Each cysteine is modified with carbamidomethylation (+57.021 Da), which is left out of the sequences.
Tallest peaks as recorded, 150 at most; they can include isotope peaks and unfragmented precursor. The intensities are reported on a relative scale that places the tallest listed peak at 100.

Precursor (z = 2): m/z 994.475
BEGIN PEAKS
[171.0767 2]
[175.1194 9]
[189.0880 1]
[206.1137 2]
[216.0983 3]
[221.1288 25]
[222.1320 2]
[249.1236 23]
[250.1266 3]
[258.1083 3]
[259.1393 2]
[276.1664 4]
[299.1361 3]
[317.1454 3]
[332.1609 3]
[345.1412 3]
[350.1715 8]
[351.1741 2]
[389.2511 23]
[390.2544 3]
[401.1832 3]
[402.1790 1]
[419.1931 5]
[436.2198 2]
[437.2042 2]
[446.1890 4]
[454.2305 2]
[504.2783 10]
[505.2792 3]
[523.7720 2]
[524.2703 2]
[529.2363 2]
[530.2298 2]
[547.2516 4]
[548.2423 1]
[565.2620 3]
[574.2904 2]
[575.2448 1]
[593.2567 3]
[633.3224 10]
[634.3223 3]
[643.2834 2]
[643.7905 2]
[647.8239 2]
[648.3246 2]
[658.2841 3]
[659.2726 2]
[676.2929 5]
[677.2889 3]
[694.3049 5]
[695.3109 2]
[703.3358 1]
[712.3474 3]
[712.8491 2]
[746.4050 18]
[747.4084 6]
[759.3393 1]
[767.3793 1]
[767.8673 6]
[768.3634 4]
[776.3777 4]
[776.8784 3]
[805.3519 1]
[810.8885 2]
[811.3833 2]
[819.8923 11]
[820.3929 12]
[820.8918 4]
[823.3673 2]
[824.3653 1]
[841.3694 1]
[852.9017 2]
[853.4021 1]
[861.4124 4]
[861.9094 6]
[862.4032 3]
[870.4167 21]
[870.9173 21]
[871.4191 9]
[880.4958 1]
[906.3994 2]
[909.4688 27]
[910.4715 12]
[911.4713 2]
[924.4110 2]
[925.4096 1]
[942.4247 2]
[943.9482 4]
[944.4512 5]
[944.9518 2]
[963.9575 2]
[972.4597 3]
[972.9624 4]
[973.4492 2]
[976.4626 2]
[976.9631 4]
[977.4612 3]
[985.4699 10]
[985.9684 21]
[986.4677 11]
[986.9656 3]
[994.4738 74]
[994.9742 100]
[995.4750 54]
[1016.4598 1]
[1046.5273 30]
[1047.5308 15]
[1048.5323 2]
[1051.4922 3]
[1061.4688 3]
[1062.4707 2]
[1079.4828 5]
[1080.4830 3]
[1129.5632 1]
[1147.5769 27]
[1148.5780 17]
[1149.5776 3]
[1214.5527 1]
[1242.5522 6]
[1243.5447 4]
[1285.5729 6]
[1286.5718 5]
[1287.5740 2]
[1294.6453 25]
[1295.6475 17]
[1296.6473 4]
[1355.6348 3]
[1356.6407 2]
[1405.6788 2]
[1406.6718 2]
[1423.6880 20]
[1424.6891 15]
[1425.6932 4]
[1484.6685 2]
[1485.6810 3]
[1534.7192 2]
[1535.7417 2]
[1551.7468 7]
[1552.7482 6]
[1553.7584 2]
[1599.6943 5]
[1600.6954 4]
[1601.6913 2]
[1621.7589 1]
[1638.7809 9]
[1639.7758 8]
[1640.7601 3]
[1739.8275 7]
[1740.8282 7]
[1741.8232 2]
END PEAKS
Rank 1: TFTSQEFTHYLEDLTR
How sure: 0.99
Calculated monoisotopic mass: 1986.9323 Da; Explained intensity: 93%; Backbone bonds with an ion: 15 of 15; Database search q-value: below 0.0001; Organism: Photorhabdus laumondii; Observed mass: 1986.935 Da; Residues the ladder does not order: none
Annotated peaks:
  175.1194 y(1)
  276.1664 y(2)
  389.2511 y(3)
  504.2783 y(4)
  633.3224 y(5)
  746.4050 y(6)
  909.4688 y(7)
  1046.5273 y(8)
  523.7720 y(8) 2+
  1147.5769 y(9)
  574.2904 y(9) 2+
  1294.6453 y(10)
  647.8239 y(10) 2+
  1423.6880 y(11)
  712.3474 y(11) 2+
  1551.7468 y(12)
  776.3777 y(12) 2+
  1638.7809 y(13)
  819.8923 y(13) 2+
  1739.8275 y(14)
  870.4167 y(14) 2+
  943.9482 y(15) 2+
  249.1236 b(2)
  350.1715 b(3)
  437.2042 b(4)
  565.2620 b(5)
  694.3049 b(6)
  841.3694 b(7)
  942.4247 b(8)
  1079.4828 b(9)
  1242.5522 b(10)
  1355.6348 b(11)
  1484.6685 b(12)
  1599.6943 b(13)
  259.1393 y(2)-NH3
  1129.5632 y(9)-H2O
  1405.6788 y(11)-H2O
  1406.6718 y(11)-NH3
  703.3358 y(11)-H2O 2+
  1534.7192 y(12)-NH3
  767.8673 y(12)-NH3 2+
  1621.7589 y(13)-NH3
  810.8885 y(13)-H2O 2+
  811.3833 y(13)-NH3 2+
  861.4124 y(14)-H2O 2+
  861.9094 y(14)-NH3 2+
  332.1609 b(3)-H2O
  419.1931 b(4)-H2O
  547.2516 b(5)-H2O
  676.2929 b(6)-H2O
  823.3673 b(7)-H2O
  924.4110 b(8)-H2O
  1061.4688 b(9)-H2O
  221.1288 a(2)
  1051.4922 a(9)
  1214.5527 a(10)
  985.4699 prec-H2O 2+
  985.9684 prec-NH3 2+
  994.4738 prec 2+
  171.0767 internal-TS-H2O
  189.0880 internal-TS
  216.0983 internal-SQ
  258.1083 internal-QE
  299.1361 internal-TSQ-H2O
  317.1454 internal-TSQ
  345.1412 internal-SQE
  402.1790 internal-THY
  446.1890 internal-TSQE
  222.1320 a(2) isotope
  250.1266 b(2) isotope
  351.1741 b(3) isotope
  390.2544 y(3) isotope
  505.2792 y(4) isotope
  524.2703 y(8) 2+ isotope
  634.3223 y(5) isotope
  648.3246 y(10) 2+ isotope
  677.2889 b(6)-H2O isotope
  695.3109 b(6) isotope
  712.8491 y(11) 2+ isotope
  747.4084 y(6) isotope
  768.3634 y(12)-NH3 2+ isotope
  776.8784 y(12) 2+ isotope
  820.3929 y(13) 2+ isotope
  820.8918 y(13) 2+ 2nd isotope
  824.3653 b(7)-H2O isotope
  862.4032 y(14)-NH3 2+ isotope
  870.9173 y(14) 2+ isotope
  871.4191 y(14) 2+ 2nd isotope
  910.4715 y(7) isotope
  911.4713 y(7) 2nd isotope
  925.4096 b(8)-H2O isotope
  944.4512 y(15) 2+ isotope
  944.9518 y(15) 2+ 2nd isotope
  986.4677 prec-NH3 2+ isotope
  986.9656 prec-NH3 2+ 2nd isotope
  994.9742 prec 2+ isotope
  995.4750 prec 2+ 2nd isotope
  1047.5308 y(8) isotope
  1048.5323 y(8) 2nd isotope
  1062.4707 b(9)-H2O isotope
  1080.4830 b(9) isotope
  1148.5780 y(9) isotope
  1149.5776 y(9) 2nd isotope
  1243.5447 b(10) isotope
  1295.6475 y(10) isotope
  1296.6473 y(10) 2nd isotope
  1356.6407 b(11) isotope
  1424.6891 y(11) isotope
  1425.6932 y(11) 2nd isotope
  1485.6810 b(12) isotope
  1535.7417 y(12)-NH3 isotope
  1552.7482 y(12) isotope
  1553.7584 y(12) 2nd isotope
  1600.6954 b(13) isotope
  1601.6913 b(13) 2nd isotope
  1639.7758 y(13) isotope
  1640.7601 y(13) 2nd isotope
  1740.8282 y(14) isotope
  1741.8232 y(14) 2nd isotope

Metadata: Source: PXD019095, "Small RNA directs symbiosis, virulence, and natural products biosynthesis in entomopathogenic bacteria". Derived from Photorhabdus laumondii. Cleavage enzyme: trypsin. Measurements were performed with Q Exactive as the instrument.